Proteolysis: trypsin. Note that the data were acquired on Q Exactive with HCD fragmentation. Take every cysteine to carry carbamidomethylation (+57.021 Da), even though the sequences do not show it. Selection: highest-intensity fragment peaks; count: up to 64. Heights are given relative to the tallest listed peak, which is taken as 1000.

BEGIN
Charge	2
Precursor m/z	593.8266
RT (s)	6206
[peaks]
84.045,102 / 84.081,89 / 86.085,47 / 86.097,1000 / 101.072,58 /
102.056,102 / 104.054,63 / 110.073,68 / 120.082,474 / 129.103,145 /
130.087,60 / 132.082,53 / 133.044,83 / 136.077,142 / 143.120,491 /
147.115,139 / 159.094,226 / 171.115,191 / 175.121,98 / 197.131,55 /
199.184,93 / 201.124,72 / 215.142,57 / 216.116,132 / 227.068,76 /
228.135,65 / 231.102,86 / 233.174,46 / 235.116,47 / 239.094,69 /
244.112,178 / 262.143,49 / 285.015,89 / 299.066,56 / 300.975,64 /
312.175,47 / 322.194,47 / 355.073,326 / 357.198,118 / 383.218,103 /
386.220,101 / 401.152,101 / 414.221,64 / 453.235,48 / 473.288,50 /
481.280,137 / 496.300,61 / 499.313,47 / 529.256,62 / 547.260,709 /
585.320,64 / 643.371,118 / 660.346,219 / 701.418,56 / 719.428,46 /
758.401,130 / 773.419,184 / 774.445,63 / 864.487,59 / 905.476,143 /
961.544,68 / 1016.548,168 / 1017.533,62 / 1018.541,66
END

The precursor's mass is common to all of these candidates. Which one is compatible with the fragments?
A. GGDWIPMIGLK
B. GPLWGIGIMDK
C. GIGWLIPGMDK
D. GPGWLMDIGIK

Candidate C. How many b and y ions match? 1 for A, 2 for B, 8 for C and 1 for D.

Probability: 99%
Matched peaks:
  147.115 y1
  262.143 y2
  547.260 y5
  660.346 y6
  773.419 y7
  1016.548 y9
  171.115 b2
  228.135 b3
  414.221 b4
  129.103 y1-H2O
  130.087 y1-NH3
  529.256 y5-H2O
  719.428 b7-H2O
  143.120 a2
  386.220 a4
  585.320 prec-NH3(2+)
  216.116 int. GW-CO
  244.112 int. GW
  357.198 int. IGW
  401.152 int. PGMD
  84.081 immonium K-NH3
  86.097 immonium L/I
  104.054 immonium M
  159.094 immonium W